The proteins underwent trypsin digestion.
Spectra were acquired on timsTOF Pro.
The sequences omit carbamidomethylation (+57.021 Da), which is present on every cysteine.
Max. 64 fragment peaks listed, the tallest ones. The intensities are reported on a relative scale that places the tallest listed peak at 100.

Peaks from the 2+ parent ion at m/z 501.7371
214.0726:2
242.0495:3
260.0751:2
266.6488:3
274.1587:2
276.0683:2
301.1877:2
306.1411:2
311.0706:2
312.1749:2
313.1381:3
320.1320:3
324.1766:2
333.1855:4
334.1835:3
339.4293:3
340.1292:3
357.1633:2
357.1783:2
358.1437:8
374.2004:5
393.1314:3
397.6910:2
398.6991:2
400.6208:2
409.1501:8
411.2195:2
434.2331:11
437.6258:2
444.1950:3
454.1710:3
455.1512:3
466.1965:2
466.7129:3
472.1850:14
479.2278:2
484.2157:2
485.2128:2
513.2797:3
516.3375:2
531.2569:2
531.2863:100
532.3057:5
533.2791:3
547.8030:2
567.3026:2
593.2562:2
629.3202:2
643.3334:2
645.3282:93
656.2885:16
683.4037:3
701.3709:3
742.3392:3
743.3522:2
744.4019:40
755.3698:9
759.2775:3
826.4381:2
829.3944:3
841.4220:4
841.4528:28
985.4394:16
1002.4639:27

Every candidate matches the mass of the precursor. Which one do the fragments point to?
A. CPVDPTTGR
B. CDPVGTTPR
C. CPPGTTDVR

Candidate A.

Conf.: 95%
Fragment assignments:
333.1855	y3
434.2331	y4
531.2863	y5
357.1633	b3
472.1850	b4
513.2797	y5-H2O
454.1710	b4-H2O
1002.4639	prec
357.1783	int PTTG